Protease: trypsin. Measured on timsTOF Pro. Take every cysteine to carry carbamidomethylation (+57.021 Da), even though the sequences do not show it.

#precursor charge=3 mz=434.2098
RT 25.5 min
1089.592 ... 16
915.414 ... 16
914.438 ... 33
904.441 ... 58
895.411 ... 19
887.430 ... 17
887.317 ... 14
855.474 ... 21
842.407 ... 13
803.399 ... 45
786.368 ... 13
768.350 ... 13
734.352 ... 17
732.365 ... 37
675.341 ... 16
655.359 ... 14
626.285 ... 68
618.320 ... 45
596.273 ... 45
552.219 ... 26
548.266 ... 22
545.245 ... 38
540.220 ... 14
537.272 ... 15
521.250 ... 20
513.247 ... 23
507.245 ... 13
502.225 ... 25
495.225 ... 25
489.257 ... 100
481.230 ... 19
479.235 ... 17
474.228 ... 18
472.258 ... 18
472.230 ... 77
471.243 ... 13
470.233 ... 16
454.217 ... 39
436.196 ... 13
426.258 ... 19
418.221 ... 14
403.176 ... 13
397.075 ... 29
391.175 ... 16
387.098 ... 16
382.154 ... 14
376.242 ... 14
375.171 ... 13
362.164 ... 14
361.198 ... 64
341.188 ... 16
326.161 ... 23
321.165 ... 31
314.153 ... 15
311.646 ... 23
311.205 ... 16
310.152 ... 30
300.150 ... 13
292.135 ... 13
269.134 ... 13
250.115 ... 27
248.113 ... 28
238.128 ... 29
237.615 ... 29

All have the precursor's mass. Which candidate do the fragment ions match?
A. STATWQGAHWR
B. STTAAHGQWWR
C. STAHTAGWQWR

C, namely STAHTAGWQWR. The counts of b and y ions that match are 2 for A, 4 for B and 8 for C.

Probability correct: 0.99
Identified fragments:
- 310.152: internal TAH
- 361.198: y2
- 471.243: y3-18
- 472.230: y3-17
- 489.257: y3
- 521.250: y8^2
- 548.266: y9-17^2
- 626.285: b7
- 675.341: y4
- 732.365: y5
- 786.368: y6-17
- 803.399: y6
- 887.430: y7-17
- 904.441: y7